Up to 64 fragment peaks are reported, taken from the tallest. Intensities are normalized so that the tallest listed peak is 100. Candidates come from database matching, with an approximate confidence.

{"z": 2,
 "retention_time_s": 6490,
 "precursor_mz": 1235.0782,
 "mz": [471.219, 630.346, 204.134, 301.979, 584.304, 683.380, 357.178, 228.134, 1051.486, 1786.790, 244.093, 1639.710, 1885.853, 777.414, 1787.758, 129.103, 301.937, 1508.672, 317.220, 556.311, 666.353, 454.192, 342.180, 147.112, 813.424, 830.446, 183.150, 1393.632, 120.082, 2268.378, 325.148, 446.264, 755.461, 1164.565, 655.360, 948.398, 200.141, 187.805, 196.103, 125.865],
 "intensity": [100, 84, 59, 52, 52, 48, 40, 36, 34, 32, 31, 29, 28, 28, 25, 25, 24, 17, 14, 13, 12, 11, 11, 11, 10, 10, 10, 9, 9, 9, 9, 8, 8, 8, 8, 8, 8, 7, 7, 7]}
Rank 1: NLNEIVFMDNDLGGC[+57.0215]FPSEIGK (0.99)
Formula: C107H165N27O36S2; Theoretical neutral mass: 2468.1352 Da; Precursor error: +2.7 ppm; Bond coverage: 16 of 21; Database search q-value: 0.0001; Neutral mass: 2468.142 Da; Order taken from the database: N1-L2, N10-D11, G13-C15, P17-S18
Fragment ions:
mz,ion
147.112,y1 +K
204.134,y2 +G
317.220,y3 +I
446.264,y4 +E
630.346,y6 +PS
777.414,y7 +F
1051.486,y10 +GGC[+57.0215]
1164.565,y11 +L
1393.632,y13 +ND
1508.672,y14 +D
1639.710,y15 +M
1786.790,y16 +F
1885.853,y17 +V
228.134,b2 +NL
342.180,b3 +N
471.219,b4 +E
584.304,b5 +I
683.380,b6 +V
830.446,b7 +F
129.103,y1-H2O
325.148,b3-NH3
454.192,b4-NH3
666.353,b6-NH3
813.424,b7-NH3
200.141,a2
556.311,a5
244.093,int(NE)
357.178,int(LNE)
120.082,imm. F

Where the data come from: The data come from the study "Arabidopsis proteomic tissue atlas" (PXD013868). Origin (species): Arabidopsis thaliana. Conditions of this sample: strain: Columbia-0; genotype: wild type. The proteins were cleaved with trypsin. MS2 spectra: HCD, acquired on Q Exactive HF.